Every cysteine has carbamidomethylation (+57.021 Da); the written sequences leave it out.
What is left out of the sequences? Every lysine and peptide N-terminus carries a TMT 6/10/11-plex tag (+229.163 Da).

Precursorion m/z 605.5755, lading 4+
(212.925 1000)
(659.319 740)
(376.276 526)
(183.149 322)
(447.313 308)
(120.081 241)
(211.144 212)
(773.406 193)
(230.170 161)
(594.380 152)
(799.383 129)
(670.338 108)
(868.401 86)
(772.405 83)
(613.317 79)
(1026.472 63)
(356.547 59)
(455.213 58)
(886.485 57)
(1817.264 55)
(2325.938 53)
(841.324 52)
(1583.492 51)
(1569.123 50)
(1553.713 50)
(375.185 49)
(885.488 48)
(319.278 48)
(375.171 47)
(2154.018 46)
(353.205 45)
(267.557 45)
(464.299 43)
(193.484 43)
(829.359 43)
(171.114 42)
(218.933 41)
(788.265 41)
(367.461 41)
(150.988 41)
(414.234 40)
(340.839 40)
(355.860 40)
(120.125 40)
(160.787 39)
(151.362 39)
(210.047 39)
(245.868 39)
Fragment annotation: 376.276 [y1], 447.313 [y2], 594.380 [y3], 613.317 [b3], 670.338 [b4], 799.383 [b5], 868.401 [b6-H2O], 1026.472 [b8-H2O], 455.213 [int PLED], 120.081 [imm(F)], 230.170 [tag ion]
Rank 1: YYGGESASITPLEDLFAK (prob. 0.90)
Formula: C106[13C]8H173N21[15N]2O34 | Precursor error: +0.2 ppm | Cleavages seen: 6 of 17 | Measured neutral mass: 2418.273 Da | Order not fixed by the main ion series: Y1-G3, S6-L15

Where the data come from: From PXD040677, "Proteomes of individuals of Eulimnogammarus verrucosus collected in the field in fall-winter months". Whole animals ground in liquid nitrogen, SDS lysis, SP3 reduction, alkylation, trypsin digestion and TMT 10-plex labelling; nano-UPLC C18 reversed-phase 150 min gradient, Q Exactive HF, HCD; MaxQuant processing. Experimental condition: organism: Eulimnogammarus verrucosus; material: whole body; setting: lake littoral, field collected. Proteolytic enzyme: trypsin. The instrument was Q Exactive HF. Peaks come from MaxQuant's processed lists, in which most multiply charged fragments are given as 1+.